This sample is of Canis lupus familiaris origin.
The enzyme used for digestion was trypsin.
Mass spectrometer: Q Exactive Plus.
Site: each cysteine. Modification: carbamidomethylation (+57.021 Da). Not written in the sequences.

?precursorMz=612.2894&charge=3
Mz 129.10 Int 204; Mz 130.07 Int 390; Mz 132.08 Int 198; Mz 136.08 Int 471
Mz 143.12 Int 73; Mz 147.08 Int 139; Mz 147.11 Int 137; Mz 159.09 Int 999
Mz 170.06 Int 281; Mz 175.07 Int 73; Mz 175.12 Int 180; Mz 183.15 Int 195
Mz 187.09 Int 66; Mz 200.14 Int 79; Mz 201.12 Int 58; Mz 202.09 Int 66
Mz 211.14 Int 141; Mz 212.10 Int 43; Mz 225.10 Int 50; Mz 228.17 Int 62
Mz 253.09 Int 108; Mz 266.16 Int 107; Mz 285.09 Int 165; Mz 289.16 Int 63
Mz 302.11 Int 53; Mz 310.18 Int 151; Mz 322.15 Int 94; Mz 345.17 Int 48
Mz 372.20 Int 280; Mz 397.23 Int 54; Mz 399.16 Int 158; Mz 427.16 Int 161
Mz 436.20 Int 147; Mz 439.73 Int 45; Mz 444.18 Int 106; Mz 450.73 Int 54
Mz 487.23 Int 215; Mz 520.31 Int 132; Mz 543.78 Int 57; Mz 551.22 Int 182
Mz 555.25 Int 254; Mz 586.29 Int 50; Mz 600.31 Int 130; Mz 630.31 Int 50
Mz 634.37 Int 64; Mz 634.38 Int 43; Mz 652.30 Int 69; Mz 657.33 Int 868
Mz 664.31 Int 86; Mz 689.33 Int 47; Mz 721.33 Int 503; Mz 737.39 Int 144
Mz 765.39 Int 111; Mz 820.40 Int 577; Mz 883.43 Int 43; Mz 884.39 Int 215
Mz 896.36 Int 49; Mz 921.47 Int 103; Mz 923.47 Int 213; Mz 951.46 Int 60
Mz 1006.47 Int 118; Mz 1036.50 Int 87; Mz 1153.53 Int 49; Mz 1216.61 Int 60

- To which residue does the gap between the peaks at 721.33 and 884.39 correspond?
  Observed difference: 163.06. Matching residue: tyrosine (Y). Residue mass: 163.06.

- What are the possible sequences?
  SSDHKPIWYGLDM(ox)NR
Reliability: high, 99%
Other contenders: nothing close

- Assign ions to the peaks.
  m/z 175.12: y1+
m/z 289.16: y2+
m/z 436.20: y3+
m/z 551.22: y4+
m/z 664.31: y5+
m/z 721.33: y6+
m/z 884.39: y7+
m/z 175.07: b2+
m/z 427.16: b4+
m/z 555.25: b5+
m/z 652.30: b6+
m/z 765.39: b7+
m/z 951.46: b8+
m/z 372.20: y3-CH4SO+
m/z 487.23: y4-CH4SO+
m/z 600.31: y5-CH4SO+
m/z 657.33: y6-CH4SO+
m/z 820.40: y7-CH4SO+
m/z 1006.47: y8-CH4SO+
m/z 1216.61: y10-CH4SO+
m/z 1153.53: b10-H2O+
m/z 147.08: a2+
m/z 399.16: a4+
m/z 737.39: a7+
m/z 923.47: a8+
m/z 397.23: int. PIW
m/z 136.08: Y immonium
m/z 159.09: W immonium

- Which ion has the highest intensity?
  m/z 159.09 = W immonium; the immonium ion of tryptophan.